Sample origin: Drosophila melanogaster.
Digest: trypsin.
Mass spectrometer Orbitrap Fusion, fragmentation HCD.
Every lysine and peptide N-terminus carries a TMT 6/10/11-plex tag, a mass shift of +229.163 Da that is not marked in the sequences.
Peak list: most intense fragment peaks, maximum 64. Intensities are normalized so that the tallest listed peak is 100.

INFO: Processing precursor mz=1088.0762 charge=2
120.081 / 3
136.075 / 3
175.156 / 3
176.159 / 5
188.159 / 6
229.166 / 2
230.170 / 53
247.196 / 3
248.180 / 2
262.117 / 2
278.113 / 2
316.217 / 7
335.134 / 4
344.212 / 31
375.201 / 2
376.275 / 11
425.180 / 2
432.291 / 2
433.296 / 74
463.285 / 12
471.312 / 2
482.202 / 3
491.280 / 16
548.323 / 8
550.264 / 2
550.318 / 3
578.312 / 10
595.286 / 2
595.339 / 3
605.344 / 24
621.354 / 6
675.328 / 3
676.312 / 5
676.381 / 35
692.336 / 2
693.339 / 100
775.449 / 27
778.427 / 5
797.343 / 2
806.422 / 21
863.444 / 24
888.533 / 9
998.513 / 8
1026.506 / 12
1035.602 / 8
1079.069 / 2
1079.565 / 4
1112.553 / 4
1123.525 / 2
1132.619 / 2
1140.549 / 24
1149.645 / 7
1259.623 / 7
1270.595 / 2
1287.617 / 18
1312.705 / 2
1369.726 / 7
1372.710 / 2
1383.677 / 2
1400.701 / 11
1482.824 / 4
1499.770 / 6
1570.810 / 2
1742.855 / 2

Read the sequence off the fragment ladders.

Precursor at m/z 1088.0762 and 2+, hence neutral mass 2174.138 Da.

y series from the C-terminal end, starting value H2O + H+ (19.018):
y1 376.275: +357.257 = K(+229.16)
y2 433.296: +57.021 = G
y3 548.323: +115.027 = D
y4 605.344: +57.021 = G
y5 676.381: +71.037 = A
y6 775.449: +99.068 = V
y7 888.533: +113.084 = L/I
y8 1035.602: +147.069 = F
y9 1149.645: +114.043 = N
y10 1312.705: +163.060 = Y
y11 1369.726: +57.021 = G
y12 1482.824: +113.098 = L/I
Last y -> MH+ (whole peptide): 692.32 = a gap that this step does not resolve

b series | from N-terminus | start H+ (1.007):
b1 344.212: +343.205 = N with the terminal +229.16
b2 491.280: +147.068 = F
b3 578.312: +87.032 = S
b4 693.339: +115.027 = D
b5 806.422: +113.083 = L/I
b6 863.444: +57.022 = G
b7 1026.506: +163.062 = Y
b8 1140.549: +114.043 = N
b9 1287.617: +147.068 = F
b10 1400.701: +113.084 = L/I
b11 1499.770: +99.069 = V
b12 1570.810: +71.040 = A
b14 1742.855: +172.045 = a gap, perhaps D + G
From the last b ion up to MH+ less water: 414.28 = a gap, perhaps G + K(+229.16)

Peptide match NFSDIGYNFIVAGDGK; calc. mass 2174.141 Da. The mass differences alone cannot distinguish L from I.

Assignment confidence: 0.99
Identified fragments: 376.275 -> y1, 433.296 -> y2, 548.323 -> y3, 605.344 -> y4, 676.381 -> y5, 775.449 -> y6, 888.533 -> y7, 1035.602 -> y8, 1149.645 -> y9, 1312.705 -> y10, 1369.726 -> y11, 1482.824 -> y12, 344.212 -> b1, 491.280 -> b2, 578.312 -> b3, 693.339 -> b4, 806.422 -> b5, 863.444 -> b6, 1026.506 -> b7, 1140.549 -> b8, 1287.617 -> b9, 1400.701 -> b10, 1499.770 -> b11, 1570.810 -> b12, 1742.855 -> b14, 1132.619 -> y9-NH3, 675.328 -> b4-H2O, 676.312 -> b4-NH3, 1123.525 -> b8-NH3, 1270.595 -> b9-NH3, 1383.677 -> b10-NH3, 316.217 -> a1, 463.285 -> a2, 550.318 -> a3, 778.427 -> a5, 998.513 -> a7, 1112.553 -> a8, 1259.623 -> a9, 1372.710 -> a10, 1079.069 -> p-H2O^2, 1079.565 -> p-NH3^2, 262.117 -> internal NF, 278.113 -> internal YN, 335.134 -> internal GYN, 375.201 -> internal NFI, 425.180 -> internal YNF, 482.202 -> internal GYNF, 120.081 -> F immonium, 136.075 -> Y immonium, 230.170 -> intact tag